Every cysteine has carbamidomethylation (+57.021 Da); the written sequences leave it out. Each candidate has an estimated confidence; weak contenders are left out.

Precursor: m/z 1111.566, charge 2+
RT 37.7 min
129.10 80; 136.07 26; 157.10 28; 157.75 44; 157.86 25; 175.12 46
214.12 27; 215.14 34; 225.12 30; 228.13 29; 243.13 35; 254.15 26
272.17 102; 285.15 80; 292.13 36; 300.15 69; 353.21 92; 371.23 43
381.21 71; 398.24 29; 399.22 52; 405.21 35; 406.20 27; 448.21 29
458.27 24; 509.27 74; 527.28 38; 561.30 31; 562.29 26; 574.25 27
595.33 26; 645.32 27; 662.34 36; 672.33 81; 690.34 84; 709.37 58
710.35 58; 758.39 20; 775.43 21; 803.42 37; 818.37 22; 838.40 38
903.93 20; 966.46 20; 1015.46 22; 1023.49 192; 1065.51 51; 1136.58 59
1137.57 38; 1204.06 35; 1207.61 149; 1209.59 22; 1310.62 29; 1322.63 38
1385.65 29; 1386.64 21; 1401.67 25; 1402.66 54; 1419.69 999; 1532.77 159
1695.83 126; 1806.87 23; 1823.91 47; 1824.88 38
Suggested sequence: ELGVQYLPDAIGQEGGHSVPR (very strong)
Modified residues: none
Theoretical neutral mass: 2221.1127 Da
Bonds covered: 18 of 20
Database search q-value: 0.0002
Neutral mass: 2221.117 Da
Peak annotations:
  129.10 int. GV-CO
  136.07 imm. Y
  157.10 int. GV
  175.12 y1
  215.14 a2
  225.12 b2-H2O
  228.13 int. VQ
  243.13 b2
  272.17 y2
  285.15 int. GVQ
  292.13 int. QY
  300.15 b3
  371.23 y3
  381.21 b4-H2O
  398.24 int. LGVQ
  399.22 b4
  405.21 int. QYL
  448.21 int. GVQY
  458.27 y4
  509.27 b5-H2O
  527.28 b5
  595.33 y5
  662.34 a6
  672.33 b6-H2O
  690.34 b6
  709.37 y7
  710.35 y14^2+
  775.43 a7
  803.42 b7
  838.40 y8
  903.93 y17-NH3^2+
  966.46 y9
  1023.49 y10
  1136.58 y11
  1207.61 y12
  1322.63 y13
  1401.67 y14-H2O
  1402.66 y14-NH3
  1419.69 y14
  1532.77 y15
  1695.83 y16
  1806.87 y17-NH3
  1823.91 y17

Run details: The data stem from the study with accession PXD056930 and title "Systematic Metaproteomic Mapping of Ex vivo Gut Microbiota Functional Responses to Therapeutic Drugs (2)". The study tests how 312 therapeutic compounds affect the metaproteomes of six ex vivo cultured human gut microbiota, looking at functional redundancy and antimicrobial resistance proteins. This deposit holds two label-free runs from the drug-screen plates. Recorded for this sample: organism: human gut metagenome; material: feces (ex vivo cultured gut microbiota). The digest was prepared with trypsin. Acquired on Orbitrap Exploris 480 with HCD.